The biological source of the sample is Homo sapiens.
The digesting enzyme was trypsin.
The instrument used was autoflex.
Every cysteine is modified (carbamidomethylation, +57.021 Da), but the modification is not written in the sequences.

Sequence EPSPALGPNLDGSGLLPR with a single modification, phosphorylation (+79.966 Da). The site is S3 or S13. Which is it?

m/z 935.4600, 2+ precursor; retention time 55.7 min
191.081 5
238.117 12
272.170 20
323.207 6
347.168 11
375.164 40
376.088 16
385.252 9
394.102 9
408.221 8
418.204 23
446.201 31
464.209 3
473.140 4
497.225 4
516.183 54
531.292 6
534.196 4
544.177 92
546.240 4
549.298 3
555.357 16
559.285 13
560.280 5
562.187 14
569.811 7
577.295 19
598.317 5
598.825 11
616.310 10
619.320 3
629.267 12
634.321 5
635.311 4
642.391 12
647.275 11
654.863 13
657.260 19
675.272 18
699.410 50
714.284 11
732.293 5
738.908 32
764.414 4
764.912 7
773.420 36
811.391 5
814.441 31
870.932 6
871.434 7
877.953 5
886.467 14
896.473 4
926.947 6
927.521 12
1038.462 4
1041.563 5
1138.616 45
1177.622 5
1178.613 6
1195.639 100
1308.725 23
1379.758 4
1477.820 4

Checked against y(7) at 699.410, y(11) at 1138.616 and y(12) at 1195.639: S3 fits, no fit for S13. With the modification at S3, the peptide reads EPS[Phospho]PALGPNLDGSGLLPR.

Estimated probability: 99%
Fragment ions: y(2) (272.170), b(3)-H2O (376.088), y(3) (385.252), b(3) (394.102), b(5)-H3PO4 (464.209), b(4)-H2O (473.140), a(5) (534.196), b(5)-H2O (544.177), y(5) (555.357), b(5) (562.187), y(11)++ (569.811), b(6)-H3PO4 (577.295), y(12)++ (598.317), b(7)-H3PO4 (634.321), y(6) (642.391), a(6) (647.275), y(13)++ (654.863), b(6)-H2O (657.260), b(6) (675.272), y(7) (699.410), b(7)-H2O (714.284), b(7) (732.293), y(15)++ (738.908), y(16)-H3PO4++ (773.420), y(8) (814.441), y(17)++ (870.932), y(17)++ iso1 (871.434), precursor-H3PO4++ (886.467), precursor-NH3++ (926.947), y(9) (927.521), b(10)-H2O (1038.462), y(10) (1041.563), y(11) (1138.616), y(12)-H2O (1177.622), y(12)-NH3 (1178.613), y(12) (1195.639), y(13) (1308.725), y(14) (1379.758)